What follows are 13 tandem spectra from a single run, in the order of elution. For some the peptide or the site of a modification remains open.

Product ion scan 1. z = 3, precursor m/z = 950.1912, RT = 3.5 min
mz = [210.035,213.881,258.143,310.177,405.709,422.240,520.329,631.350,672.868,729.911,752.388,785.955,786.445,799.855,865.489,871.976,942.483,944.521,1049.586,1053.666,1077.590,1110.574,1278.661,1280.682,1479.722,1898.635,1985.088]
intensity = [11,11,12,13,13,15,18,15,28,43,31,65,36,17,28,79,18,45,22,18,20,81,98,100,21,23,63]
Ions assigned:
310.177 y2
752.388 y6
865.489 y7
1278.661 y11
672.868 b11++
785.955 b13++
871.976 b15++
944.521 precursor-NH3+++
Proposed peptide: KGIQDLERLYQLLGDLQISQNLYK (prob. 0.90)
Formula: C128H210N34O39 | Intensity explained: 41% | Protein's organism: Helicobacter pylori

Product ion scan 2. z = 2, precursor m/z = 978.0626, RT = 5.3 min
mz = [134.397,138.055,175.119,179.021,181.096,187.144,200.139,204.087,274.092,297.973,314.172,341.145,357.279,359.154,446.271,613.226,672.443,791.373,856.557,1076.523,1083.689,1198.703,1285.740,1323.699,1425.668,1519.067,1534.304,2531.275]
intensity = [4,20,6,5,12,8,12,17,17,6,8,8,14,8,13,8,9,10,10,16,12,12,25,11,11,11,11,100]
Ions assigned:
175.119 y1
446.271 y4
672.443 y6
856.557 y8
1083.689 y10
1198.703 y11
1285.740 y12
200.139 b2
Proposed peptide: AKLEDLSDNIAILIGTLR (prob. 0.90)
Formula: C86H151N23O28 | Intensity explained: 24% | Protein's organism: Helicobacter pylori

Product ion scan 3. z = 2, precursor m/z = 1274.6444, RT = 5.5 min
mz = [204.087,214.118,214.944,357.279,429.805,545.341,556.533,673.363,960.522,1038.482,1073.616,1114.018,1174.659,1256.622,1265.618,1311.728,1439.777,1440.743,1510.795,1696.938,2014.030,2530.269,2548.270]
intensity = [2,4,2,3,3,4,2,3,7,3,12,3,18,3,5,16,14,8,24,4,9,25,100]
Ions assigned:
545.341 y5
960.522 y9
1073.616 y10
1174.659 y11
1311.728 y12
1439.777 y13
1510.795 y14
1696.938 y16
2014.030 y19
214.118 b2
1038.482 b10
1265.618 precursor-H2O++
2548.270 precursor
Proposed peptide: NVSAYSTESVAQHTLAC[+57.0215]ALSLLGR (prob. 0.90)
Formula: C108H178N32O37S | Intensity explained: 80%

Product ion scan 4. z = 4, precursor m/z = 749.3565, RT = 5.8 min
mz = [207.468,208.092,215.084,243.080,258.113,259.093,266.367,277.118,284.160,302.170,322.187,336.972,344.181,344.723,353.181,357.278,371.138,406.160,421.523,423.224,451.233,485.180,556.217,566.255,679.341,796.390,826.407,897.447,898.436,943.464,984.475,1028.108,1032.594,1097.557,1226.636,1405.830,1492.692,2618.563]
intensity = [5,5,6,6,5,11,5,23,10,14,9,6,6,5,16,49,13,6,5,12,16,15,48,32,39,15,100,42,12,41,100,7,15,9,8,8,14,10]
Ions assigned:
322.187 y2
451.233 y3
566.255 y4
679.341 y5
826.407 y6
897.447 y7
984.475 y8
1097.557 y9
302.170 b3
1492.692 b14
284.160 b3-H2O
259.093 int. EE
277.118 int. EF
406.160 int. EFE
Proposed peptide: STIIVGHPEENEGEFEELSAFLDEFR (prob. 0.90)
Formula: C133H196N32O47 | Intensity explained: 57% | Protein's organism: Helicobacter pylori

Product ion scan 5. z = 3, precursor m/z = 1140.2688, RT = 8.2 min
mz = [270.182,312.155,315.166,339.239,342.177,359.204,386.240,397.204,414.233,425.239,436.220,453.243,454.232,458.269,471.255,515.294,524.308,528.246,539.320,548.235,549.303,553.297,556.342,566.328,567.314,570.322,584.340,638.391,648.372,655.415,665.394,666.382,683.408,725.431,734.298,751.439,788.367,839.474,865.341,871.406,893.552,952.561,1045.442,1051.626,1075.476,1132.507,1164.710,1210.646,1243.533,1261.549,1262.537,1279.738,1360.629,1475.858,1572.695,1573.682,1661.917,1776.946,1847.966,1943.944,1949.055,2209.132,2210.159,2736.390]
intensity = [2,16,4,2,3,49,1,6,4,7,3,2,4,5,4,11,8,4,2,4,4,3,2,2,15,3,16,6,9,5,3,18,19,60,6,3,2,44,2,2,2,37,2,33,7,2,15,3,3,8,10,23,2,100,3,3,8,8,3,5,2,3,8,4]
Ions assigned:
359.204 y3
458.269 y4
515.294 y5
725.431 y7
839.474 y8
952.561 y9
1051.626 y10
1164.710 y11
1279.738 y12
2736.390 y26
270.182 b3
471.255 b5
584.340 b6
683.408 b7
342.177 y3-NH3
453.243 b5-H2O
454.232 b5-NH3
566.328 b6-H2O
567.314 b6-NH3
665.394 b7-H2O
666.382 b7-NH3
556.342 a6
655.415 a7
315.166 int. SNI
414.233 int. IVSN
548.235 int. PYTAD
Proposed peptide: GIVSNIVPVADMPYTADGEPIDIVLNPLGVPSR (prob. 0.90)
Formula: C153H248N38O48S | Intensity explained: 59% | Protein's organism: Helicobacter pylori

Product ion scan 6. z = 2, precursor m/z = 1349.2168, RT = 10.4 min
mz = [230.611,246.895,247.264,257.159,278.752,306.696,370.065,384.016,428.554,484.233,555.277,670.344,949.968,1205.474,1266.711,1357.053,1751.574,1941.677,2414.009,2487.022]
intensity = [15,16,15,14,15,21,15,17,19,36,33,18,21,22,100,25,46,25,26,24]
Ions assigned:
1266.711 y11
484.233 b5
555.277 b6
257.159 y2-H2O
Proposed peptide: [-17.0265]-QVSSVALNPFELYPQNLVNLNVQK (prob. 0.60); alternatively another sequence or form (prob. 0.40)

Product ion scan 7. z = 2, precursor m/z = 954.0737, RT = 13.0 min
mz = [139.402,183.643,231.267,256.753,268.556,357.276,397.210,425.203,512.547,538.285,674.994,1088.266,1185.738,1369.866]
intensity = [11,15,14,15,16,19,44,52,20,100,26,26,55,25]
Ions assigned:
1185.738 y11
1369.866 y13
425.203 b4
538.285 b5
397.210 a4
Proposed peptide: [-17.0265]-QEAIIIAPISALLHPLPK (prob. 0.60); alternatively another sequence or form (prob. 0.40)

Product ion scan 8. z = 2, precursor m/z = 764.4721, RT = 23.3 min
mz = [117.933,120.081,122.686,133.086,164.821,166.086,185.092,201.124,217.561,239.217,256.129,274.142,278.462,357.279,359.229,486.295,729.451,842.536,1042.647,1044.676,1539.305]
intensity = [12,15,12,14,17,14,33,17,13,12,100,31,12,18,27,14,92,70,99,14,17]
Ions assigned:
729.451 y7
842.536 y8
1042.647 y10
274.142 b3
486.295 b5
185.092 b2-H2O
256.129 b3-H2O
201.124 int. SL
Proposed peptide: TTALVSLIGAIDLLK (prob. 0.90)
Formula: C70H126N16O21 | Intensity explained: 70%

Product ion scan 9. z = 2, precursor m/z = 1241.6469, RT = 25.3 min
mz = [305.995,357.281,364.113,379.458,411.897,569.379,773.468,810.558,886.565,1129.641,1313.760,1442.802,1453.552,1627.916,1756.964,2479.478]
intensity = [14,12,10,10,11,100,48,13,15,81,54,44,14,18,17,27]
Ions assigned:
569.379 y5
773.468 y7
1129.641 y10
1313.760 y12
1442.802 y13
Proposed peptide: YAYSELEALEAINEIGFPAIIR (prob. 0.90)
Formula: C115H176N26O35 | Intensity explained: 67%

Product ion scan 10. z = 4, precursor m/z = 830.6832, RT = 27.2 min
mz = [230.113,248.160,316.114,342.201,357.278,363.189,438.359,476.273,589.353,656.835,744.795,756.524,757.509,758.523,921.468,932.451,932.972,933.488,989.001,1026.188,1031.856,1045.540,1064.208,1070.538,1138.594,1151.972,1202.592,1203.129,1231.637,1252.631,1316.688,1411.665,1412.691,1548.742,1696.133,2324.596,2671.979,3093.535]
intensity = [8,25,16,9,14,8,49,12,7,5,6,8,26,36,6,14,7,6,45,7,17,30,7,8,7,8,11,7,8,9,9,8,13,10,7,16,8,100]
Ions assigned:
248.160 y2
363.189 y3
476.273 y4
589.353 y5
1411.665 y12
1548.742 y13
932.451 y16++
989.001 y17++
1202.592 y21++
3093.535 y27
1031.856 y27+++
342.201 b3
1045.540 b9
316.114 int. DEA
Proposed peptide: ILDEAFKVENALLTTIHSYTNDQNLLDTK (prob. 0.90)
Formula: C147H235N37O50 | Intensity explained: 52%

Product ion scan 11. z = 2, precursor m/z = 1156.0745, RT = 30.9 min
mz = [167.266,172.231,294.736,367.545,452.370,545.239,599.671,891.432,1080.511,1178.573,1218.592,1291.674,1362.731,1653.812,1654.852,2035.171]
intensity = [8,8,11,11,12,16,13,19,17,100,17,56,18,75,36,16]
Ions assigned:
891.432 y7
1178.573 y10
1291.674 y11
1362.731 y12
1653.812 y14
545.239 b5
Proposed peptide: AIEC[+57.0215]AIYQAISTVESQVC[+57.0215]LR (prob. 0.90)
Formula: C98H163N27O33S2 | Intensity explained: 66% | Protein's organism: Helicobacter pylori

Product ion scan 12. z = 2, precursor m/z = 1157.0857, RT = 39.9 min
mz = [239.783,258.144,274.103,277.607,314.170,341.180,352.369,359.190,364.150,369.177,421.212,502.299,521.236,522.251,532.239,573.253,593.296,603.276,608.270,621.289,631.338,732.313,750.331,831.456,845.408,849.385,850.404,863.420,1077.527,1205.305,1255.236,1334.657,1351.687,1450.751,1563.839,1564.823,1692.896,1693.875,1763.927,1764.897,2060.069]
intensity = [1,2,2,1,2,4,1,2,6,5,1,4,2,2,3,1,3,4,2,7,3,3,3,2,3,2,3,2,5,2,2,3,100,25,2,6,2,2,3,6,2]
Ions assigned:
502.299 y4
631.338 y5
831.456 y7
1351.687 y11
1450.751 y12
1563.839 y13
1692.896 y14
1763.927 y15
274.103 b3
621.289 b6
750.331 b7
863.420 b8
258.144 y2-NH3
1334.657 y11-NH3
369.177 b4-H2O
532.239 b5-H2O
603.276 b6-H2O
732.313 b7-H2O
845.408 b8-H2O
593.296 a6
314.170 int. AEI
364.150 int. YAE
521.236 int. PFFE
608.270 int. PFFES
Proposed peptide: ESGIYAEIVPFFESIENIQK (prob. 0.90)
Formula: C107H161N23O34 | Intensity explained: 82%

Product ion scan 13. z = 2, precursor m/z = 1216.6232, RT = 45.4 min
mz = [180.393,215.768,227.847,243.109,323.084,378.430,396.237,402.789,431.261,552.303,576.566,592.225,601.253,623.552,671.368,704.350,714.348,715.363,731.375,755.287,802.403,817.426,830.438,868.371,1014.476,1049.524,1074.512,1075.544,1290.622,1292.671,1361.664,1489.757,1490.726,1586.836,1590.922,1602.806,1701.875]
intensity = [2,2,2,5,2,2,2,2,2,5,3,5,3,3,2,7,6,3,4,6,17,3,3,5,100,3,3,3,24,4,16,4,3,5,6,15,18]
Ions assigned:
552.303 y4
715.363 y5
802.403 y6
1014.476 y8
1290.622 y10
1361.664 y11
1602.806 y13
1701.875 y14
731.375 b7
830.438 b8
601.253 b6-NH3
714.348 b7-NH3
243.109 int. NAG
592.225 int. PDSYE
755.287 int. PDSYEY
Proposed peptide: FDLNAGIVLQAYIPDSYEYLK (prob. 0.90)
Formula: C115H170N24O34 | Intensity explained: 76%

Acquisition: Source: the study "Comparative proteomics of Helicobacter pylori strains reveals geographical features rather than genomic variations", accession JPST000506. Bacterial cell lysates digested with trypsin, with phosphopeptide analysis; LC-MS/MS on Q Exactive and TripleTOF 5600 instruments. Experimental condition: organism: Helicobacter pylori. The protease used was trypsin.